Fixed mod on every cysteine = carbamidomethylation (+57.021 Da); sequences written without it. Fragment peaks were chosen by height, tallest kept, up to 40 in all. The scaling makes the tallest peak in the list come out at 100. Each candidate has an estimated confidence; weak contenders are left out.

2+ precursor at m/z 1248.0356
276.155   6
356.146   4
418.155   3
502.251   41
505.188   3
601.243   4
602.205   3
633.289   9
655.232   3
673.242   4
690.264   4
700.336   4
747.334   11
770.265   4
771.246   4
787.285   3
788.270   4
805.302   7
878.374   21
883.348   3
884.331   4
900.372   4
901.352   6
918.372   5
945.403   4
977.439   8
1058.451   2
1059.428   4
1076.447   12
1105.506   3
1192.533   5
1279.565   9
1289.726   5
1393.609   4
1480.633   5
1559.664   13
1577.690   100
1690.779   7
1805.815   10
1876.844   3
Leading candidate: SSENSNADLPSNSSQVMNMPEEK
Chance of being right: 99%
Other candidates: none
Formula: C98H159N29O43S2 | Error: -0.9 ppm | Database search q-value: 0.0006 | From protein: Low-affinity glucose transporter HXT3 (HXT3, P32466) | Location: 13-35
Annotated peaks: {"y2": 276.155, "y4": 502.251, "y5": 633.289, "y6": 747.334, "y7": 878.374, "y8": 977.439, "y9": 1105.506, "y10": 1192.533, "y11": 1279.565, "y12": 1393.609, "y13": 1480.633, "y14": 1577.690, "y15": 1690.779, "y16": 1805.815, "y17": 1876.844, "b4": 418.155, "b5": 505.188, "b7": 690.264, "b8": 805.302, "b9": 918.372, "y14-H2O": 1559.664, "b6-NH3": 602.205, "b7-NH3": 673.242, "b8-H2O": 787.285, "b8-NH3": 788.270, "b9-H2O": 900.372, "b9-NH3": 901.352, "internal-PEE": 356.146}

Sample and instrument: Organisms in this study: Chlamydomonas reinhardtii and Saccharomyces cerevisiae. The sample: material: cell lysate; medium: full medium with 2% glucose; extract: GFP-Trap co-immunoprecipitation, on-bead tryptic digest. Protein cleavage by trypsin. Spectra from Q Exactive HF. Fragments with a clear isotope pattern were recalculated as singly charged ions.